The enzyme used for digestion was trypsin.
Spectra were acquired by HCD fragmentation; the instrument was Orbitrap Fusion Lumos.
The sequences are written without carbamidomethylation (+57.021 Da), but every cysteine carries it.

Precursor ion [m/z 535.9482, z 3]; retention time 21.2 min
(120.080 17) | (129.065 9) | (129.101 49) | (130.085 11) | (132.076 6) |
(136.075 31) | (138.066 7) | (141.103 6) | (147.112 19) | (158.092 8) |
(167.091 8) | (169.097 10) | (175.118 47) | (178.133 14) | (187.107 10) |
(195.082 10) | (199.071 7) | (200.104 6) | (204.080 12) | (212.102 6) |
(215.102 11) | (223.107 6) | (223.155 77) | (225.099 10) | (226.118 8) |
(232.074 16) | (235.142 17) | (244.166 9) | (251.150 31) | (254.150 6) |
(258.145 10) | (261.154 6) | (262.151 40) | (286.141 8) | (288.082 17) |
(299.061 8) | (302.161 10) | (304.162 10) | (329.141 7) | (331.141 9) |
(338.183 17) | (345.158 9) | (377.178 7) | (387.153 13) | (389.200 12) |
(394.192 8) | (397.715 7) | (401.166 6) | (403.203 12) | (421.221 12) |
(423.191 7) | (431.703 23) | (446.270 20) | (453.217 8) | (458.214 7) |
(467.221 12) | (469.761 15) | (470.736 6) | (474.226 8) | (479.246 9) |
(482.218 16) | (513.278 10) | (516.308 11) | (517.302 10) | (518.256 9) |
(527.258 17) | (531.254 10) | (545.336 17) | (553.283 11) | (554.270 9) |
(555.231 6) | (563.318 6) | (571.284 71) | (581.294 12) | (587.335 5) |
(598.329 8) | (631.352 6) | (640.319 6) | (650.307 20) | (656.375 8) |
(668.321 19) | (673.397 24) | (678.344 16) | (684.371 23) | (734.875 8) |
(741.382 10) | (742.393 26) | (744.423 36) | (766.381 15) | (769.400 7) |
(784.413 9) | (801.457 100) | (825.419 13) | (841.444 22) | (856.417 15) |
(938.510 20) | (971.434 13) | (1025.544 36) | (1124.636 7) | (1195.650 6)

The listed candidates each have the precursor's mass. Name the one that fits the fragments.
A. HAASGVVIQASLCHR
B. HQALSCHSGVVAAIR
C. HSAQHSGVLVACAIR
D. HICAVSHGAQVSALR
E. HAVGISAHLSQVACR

Answer: D (HICAVSHGAQVSALR). Number of matched b and y ions: 2 for A, 2 for B, 3 for C, 18 for D and 2 for E.

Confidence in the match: very strong
Labelled peaks: y(8) at 801.46 | a(2) at 223.16 | y(1) at 175.12 | y(10) at 1025.54 | b(2) at 251.15 | y(6) at 673.40 | b(8)^2 at 431.70 | y(9) at 938.51 | y(4) at 446.27 | b(6)-H2O at 650.31 | b(6) at 668.32 | y(5) at 545.34 | y(13)^2 at 678.34 | CA internal at 232.07 | b(4) at 482.22 | y(9)^2 at 469.76 | CA-CO internal at 204.08 | b(9)^2 at 467.22 | VS internal at 187.11 | b(10)^2 at 531.25 | y(10)^2 at 513.28 | AVS internal at 258.15 | SH internal at 225.10 | VS-H2O internal at 169.10 | CAV internal at 331.14 | GA internal at 129.07 | ICA internal at 345.16 | y(1)-NH3 at 158.09 | b(7)-H2O^2 at 394.19 | y(12)^2 at 598.33 | y(6)-NH3 at 656.38 | b(9)-H2O^2 at 458.21 | AQ internal at 200.10 | a(6) at 640.32 | y(12) at 1195.65